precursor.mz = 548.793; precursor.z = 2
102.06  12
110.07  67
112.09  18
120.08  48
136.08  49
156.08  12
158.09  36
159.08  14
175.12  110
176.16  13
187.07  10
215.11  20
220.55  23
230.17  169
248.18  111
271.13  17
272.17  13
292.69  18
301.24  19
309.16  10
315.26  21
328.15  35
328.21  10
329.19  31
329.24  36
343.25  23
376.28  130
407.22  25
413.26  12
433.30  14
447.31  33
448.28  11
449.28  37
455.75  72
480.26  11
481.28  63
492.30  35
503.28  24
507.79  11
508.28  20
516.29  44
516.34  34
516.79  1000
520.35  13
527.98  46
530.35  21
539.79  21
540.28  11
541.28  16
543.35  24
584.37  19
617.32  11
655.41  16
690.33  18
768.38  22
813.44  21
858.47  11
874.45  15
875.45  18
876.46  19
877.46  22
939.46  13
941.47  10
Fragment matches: 112.09 [immonium R-NH3] | 120.08 [immonium F] | 158.09 [y1-NH3] | 175.12 [y1] | 215.11 [y2-NH3] | 230.17 [intact tag] | 315.26 [a1] | 343.25 [b1] | 516.79 [precursor-CH4SO^2] | 539.79 [precursor-H2O^2] | 540.28 [precursor-NH3^2] | 690.33 [y7-CH4SO] | 858.47 [b7-CH4SO]
Hits:
- (tmt)-LGM(ox)NGFGR | 0.90
Modifications: a TMT 6/10/11-plex tag on the N-terminus and oxidation on M3
Calculated mass: 1095.5698 Da
Bonds covered: 2 of 7
From protein: Glyceraldehyde-3-phosphate dehydrogenase (gap, A0A6P1ZHM0)
Protein positions: 5-12
Measured neutral mass: 1095.571 Da
Order taken from the database: G2-G7

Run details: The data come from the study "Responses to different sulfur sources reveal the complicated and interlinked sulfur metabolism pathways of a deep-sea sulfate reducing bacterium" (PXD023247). The origin of the sample is Oceanidesulfovibrio marinus. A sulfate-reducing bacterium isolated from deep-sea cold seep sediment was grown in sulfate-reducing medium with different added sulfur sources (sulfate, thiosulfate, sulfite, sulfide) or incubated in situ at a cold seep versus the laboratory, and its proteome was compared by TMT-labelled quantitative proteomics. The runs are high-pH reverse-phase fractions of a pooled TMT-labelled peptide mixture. Experimental condition: run type: fraction series; strain: CS1; material: cells. The peptides result from digestion with trypsin. Acquisition details: instrument Q Exactive Plus, fragmentation HCD.